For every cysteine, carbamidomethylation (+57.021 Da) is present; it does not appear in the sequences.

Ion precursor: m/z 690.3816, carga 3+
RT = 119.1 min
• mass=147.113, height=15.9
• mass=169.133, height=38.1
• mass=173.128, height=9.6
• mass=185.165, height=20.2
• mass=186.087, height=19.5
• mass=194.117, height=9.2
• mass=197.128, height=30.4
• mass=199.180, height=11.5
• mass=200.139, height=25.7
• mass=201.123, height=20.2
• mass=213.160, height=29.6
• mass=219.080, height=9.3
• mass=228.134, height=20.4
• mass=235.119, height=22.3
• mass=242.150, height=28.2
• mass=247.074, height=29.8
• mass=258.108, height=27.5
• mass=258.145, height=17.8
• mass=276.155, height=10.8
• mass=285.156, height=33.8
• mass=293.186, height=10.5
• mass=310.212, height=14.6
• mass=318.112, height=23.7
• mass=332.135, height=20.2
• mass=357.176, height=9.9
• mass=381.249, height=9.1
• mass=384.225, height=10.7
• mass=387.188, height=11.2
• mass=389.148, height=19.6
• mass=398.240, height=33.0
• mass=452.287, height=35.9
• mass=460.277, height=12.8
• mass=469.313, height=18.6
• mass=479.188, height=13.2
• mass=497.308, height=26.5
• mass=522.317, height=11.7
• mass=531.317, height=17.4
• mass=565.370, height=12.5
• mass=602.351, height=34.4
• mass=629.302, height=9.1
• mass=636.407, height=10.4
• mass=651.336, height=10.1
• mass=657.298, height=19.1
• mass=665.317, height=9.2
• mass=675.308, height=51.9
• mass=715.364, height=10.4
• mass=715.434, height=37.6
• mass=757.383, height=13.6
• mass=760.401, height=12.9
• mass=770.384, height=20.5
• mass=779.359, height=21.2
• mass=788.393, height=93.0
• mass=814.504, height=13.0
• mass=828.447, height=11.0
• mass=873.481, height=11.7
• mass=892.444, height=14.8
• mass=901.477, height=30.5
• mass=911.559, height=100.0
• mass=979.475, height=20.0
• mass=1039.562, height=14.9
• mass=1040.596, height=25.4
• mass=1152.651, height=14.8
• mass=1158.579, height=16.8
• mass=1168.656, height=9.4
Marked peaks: 147.113 (y1 +K), 276.155 (y2 +E), 460.277 (y4 +LA), 531.317 (y5 +A), 602.351 (y6 +A), 715.434 (y7 +I), 814.504 (y8 +V), 911.559 (y9 +P), 1040.596 (y10 +E), 1168.656 (y11 +Q), 235.119 (b2 +HP), 479.188 (b4 +DE), 675.308 (b6 +PV), 788.393 (b7 +L), 901.477 (b8 +L), 1158.579 (b10 +QE), 258.145 (y2-H2O), 332.135 (b3-H2O), 657.298 (b6-H2O), 770.384 (b7-H2O), 760.401 (a7), 873.481 (a8), 169.133 (PV-CO internal), 185.165 (VL-CO internal), 197.128 (PV internal), 213.160 (VL internal), 242.150 (LQ internal), 258.108 (QE internal), 310.212 (PVL internal), 381.249 (PVIA internal), 452.287 (PVIAA internal), 565.370 (PVIAAL internal), 651.336 (PDEPVL internal)
Proposed sequence: HPDEPVLLQEPVIAALAEK [0.99]
Modified residues: none | Elemental formula: C94H153N23O29 | Calculated mass: 2068.1205 Da | Error: +1.2 ppm | Share of listed intensity explained: 63% | Bonds covered: 14 of 18 | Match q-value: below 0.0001 | Organism: Dicentrarchus labrax | Observed mass: 2068.123 Da | Order not fixed by the main ion series: H1-P2, D3-E4, P5-V6, L16-A17

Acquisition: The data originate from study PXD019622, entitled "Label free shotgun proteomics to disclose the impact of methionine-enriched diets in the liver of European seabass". This one is from Dicentrarchus labrax. Conditions of this sample: material: liver; time: 85 days of feeding. The protein sample was treated with trypsin for digestion. The instrument used was Q Exactive.